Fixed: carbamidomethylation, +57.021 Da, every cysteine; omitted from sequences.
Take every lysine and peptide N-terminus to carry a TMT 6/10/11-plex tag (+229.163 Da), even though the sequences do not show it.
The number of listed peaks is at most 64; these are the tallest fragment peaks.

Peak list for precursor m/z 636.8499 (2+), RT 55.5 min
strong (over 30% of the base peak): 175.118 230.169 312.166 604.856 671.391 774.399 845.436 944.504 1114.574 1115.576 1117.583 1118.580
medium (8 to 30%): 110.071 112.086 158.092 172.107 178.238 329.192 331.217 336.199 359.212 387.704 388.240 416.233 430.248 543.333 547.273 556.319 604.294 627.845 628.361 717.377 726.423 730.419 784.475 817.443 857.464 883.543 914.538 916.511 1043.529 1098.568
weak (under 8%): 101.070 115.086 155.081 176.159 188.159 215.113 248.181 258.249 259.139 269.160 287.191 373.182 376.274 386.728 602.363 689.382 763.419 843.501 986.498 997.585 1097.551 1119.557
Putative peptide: GEMGLGAVPGR
Assignment confidence: near certain, 99%
Other contenders: nothing close
Chemical formula: C51[13C]4H94N15[15N]O16S | Calculated monoisotopic mass: 1271.6859 Da | Precursor mass error: -0.5 ppm | Bonds covered: 9 of 10 | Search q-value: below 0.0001 | Species: Felis catus | Measured neutral mass: 1271.685 Da
Explained peaks: 845.44 = b7; 944.50 = b8; 312.17 = y3-NH3; 230.17 = cleaved tag; 774.40 = b6; 175.12 = y1; 329.19 = y3; 817.44 = a7; 416.23 = b2; 857.46 = y9; 726.42 = y8; 604.29 = b4; 1098.57 = b10; 556.32 = y6; 717.38 = b5; 627.85 = prec-H2O 2+; 547.27 = b3; 916.51 = a8; 388.24 = a2; 112.09 = imm R-NH3; 158.09 = y1-NH3; 287.19 = b1; 986.50 = y10; 689.38 = a5; 155.08 = int PG; 215.11 = y2-NH3
Probable co-eluting peptide: EAIQLVNTR, 2+, precursor 636.88. Ions: 430.25 = b2; 543.33 = b3; 602.36 = y5; 671.39 = b4; 730.42 = y6; 784.48 = b5; 843.50 = y7; 883.54 = b6; 914.54 = y8; 997.59 = b7

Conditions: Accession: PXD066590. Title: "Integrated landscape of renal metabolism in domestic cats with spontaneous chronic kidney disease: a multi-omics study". Sample from Felis catus. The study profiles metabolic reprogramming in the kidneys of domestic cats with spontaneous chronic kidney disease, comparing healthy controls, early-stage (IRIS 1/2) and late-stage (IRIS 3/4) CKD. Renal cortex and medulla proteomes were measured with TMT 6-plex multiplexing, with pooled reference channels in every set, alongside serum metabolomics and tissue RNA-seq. Tissue bead-beaten in RIPA, spiked with beta-lactoglobulin, reduced, alkylated, acetone precipitated, trypsin/Lys-C digested, TMT 6-plex labelled, pooled, RP and SCX cleaned; nanoLC-MS/MS on Orbitrap Fusion Lumos, three injections per TMT set. Conditions of this sample: material: kidney cortex. The peptides come from proteins digested with trypsin. Instrument of acquisition: Orbitrap Fusion Lumos.